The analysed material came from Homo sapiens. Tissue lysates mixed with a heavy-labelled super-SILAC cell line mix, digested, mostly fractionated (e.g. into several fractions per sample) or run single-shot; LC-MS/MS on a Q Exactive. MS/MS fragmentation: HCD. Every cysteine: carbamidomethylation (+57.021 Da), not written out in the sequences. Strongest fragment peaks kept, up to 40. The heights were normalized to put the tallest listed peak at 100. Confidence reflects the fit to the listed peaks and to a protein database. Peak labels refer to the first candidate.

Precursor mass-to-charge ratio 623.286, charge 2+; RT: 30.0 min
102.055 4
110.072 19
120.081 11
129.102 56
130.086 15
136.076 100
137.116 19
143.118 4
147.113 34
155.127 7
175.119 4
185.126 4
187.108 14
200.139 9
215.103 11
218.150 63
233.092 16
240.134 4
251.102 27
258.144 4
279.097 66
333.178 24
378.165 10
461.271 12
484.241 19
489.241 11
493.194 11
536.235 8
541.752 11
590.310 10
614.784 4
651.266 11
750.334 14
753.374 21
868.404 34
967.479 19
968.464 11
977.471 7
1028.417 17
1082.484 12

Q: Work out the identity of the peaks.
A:
y1 +K 147.113
y2 +A 218.150
y3 +N[Deamidated] 333.178
y4 +K 461.271
y5 +E 590.310
y6 +Y 753.374
y7 +D 868.404
y8 +V 967.479
y8²⁺ 484.241
y9 +D 1082.484
y9²⁺ 541.752
b2 +YD 279.097
b3 +V 378.165
b4 +D 493.194
b8 1028.417
y1-H2O 129.102
y1-NH3 130.086
y2-H2O 200.139
a2 251.102
internal-DV-CO 187.108
internal-DV 215.103
internal-EK-H2O 240.134
internal-EK 258.144
internal-DYEK 536.235
immonium E 102.055
immonium Y 136.076

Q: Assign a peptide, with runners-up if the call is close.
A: YDVDYEKN[Deamidated]AK
Chance of being right: 0.99

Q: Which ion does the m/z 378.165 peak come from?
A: The peak at m/z 378.165 belongs to b3, i.e. the first 3 residues (YDV), charge 1+.

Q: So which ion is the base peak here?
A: The ion immonium Y accounts for m/z 136.076: the immonium ion of tyrosine.